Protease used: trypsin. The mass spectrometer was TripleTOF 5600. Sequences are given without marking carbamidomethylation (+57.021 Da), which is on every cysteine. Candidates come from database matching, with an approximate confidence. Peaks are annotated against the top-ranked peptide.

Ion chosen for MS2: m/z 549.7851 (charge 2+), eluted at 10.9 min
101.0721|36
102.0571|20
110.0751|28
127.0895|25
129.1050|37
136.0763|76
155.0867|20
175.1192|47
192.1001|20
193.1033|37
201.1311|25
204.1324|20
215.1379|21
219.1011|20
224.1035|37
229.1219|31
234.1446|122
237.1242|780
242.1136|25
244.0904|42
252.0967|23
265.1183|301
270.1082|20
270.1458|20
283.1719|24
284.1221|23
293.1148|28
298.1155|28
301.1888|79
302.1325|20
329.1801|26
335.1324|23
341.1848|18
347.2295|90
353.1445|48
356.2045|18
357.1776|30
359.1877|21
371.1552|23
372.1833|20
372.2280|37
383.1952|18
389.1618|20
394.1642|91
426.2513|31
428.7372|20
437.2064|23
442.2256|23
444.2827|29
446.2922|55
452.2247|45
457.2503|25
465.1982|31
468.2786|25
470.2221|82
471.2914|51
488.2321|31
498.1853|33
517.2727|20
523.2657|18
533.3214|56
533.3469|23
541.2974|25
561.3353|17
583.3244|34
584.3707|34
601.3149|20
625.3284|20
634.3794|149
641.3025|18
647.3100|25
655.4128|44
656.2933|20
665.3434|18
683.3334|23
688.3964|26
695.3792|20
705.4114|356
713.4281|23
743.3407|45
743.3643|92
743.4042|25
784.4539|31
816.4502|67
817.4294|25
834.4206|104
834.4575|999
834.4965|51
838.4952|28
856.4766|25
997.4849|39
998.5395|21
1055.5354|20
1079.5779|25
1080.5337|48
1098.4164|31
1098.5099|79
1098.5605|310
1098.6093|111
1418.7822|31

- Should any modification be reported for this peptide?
  No.

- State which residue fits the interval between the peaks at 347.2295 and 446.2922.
  That is a gap of 99.0627, so it matches valine (V) (residue mass 99.0684).

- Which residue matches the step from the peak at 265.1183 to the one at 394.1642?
  Between the peaks lies a gap of 129.0459, matching glutamate (E), for which the residue mass is 129.0426.

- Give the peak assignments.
  - 234.1446: y2
- 347.2295: y3
- 446.2922: y4
- 533.3214: y5
- 634.3794: y6
- 705.4114: y7
- 834.4575: y8
- 265.1183: b2
- 394.1642: b3
- 465.1982: b4
- 688.3964: y7-NH3
- 816.4502: y8-H2O
- 817.4294: y8-NH3
- 237.1242: a2
- 437.2064: a4
- 1098.5605: precursor
- 284.1221: int. EAT-H2O
- 293.1148: int. YE
- 302.1325: int. EAT
- 136.0763: imm Y

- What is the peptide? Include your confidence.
  TYEATSVISK 99%

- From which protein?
  Filamin-A (TcWFU_007793, A0ABR4QS61, Taenia crassiceps), residues 2615 to 2624.

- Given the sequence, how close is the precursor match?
  The theoretical m/z is 549.7875, which gives an error of -4.4 ppm.

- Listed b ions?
  b2, b3 and b4.